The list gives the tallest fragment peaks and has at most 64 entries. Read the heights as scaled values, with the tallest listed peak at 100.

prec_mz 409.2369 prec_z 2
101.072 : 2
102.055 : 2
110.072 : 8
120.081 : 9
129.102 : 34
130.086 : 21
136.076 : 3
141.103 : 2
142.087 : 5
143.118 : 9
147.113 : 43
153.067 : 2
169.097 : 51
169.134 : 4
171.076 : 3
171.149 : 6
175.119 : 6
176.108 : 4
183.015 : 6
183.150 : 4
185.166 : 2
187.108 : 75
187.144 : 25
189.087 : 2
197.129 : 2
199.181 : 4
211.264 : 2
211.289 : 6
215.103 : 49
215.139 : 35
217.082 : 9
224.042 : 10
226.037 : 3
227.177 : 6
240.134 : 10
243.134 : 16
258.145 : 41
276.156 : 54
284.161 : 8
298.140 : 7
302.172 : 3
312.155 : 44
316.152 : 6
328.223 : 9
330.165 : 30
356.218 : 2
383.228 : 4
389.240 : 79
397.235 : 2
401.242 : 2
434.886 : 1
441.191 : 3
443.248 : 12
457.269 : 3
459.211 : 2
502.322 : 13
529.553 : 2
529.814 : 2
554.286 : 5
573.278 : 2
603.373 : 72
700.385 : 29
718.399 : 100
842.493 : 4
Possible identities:
- VDTILEK, 99%
Calculated mass: 816.4593 Da | Error: -0.0 ppm | Bonds covered: 6 of 6 | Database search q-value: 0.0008 | Taxon: Bacillus subtilis | Measured neutral mass: 816.459 Da | Stretches of unproven order: none
Peaks accounted for: {"Imm-E": 102.055, "y1-H2O": 129.102, "y1-NH3": 130.086, "y1": 147.113, "a2": 187.108, "internal-TI-CO": 187.144, "internal-DT-CO": 189.087, "internal-TI-H2O": 197.129, "internal-IL-CO": 199.181, "b2": 215.103, "internal-TI": 215.139, "internal-DT": 217.082, "internal-IL": 227.177, "internal-LE": 243.134, "y2-H2O": 258.145, "y2": 276.156, "b3-H2O": 298.140, "internal-DTI-H2O": 312.155, "b3": 316.152, "internal-TIL": 328.223, "internal-DTI": 330.165, "internal-ILE": 356.218, "y3": 389.240, "internal-DTIL": 443.248, "internal-TILE": 457.269, "y4": 502.322, "y5": 603.373, "y6-H2O": 700.385, "y6": 718.399}

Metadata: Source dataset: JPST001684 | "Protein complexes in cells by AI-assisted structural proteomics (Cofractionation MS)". Source species: Bacillus subtilis subsp. subtilis str. 168. Experimental condition: strain: 168. Peptides were generated by digestion with trypsin. Source instrument: Q Exactive.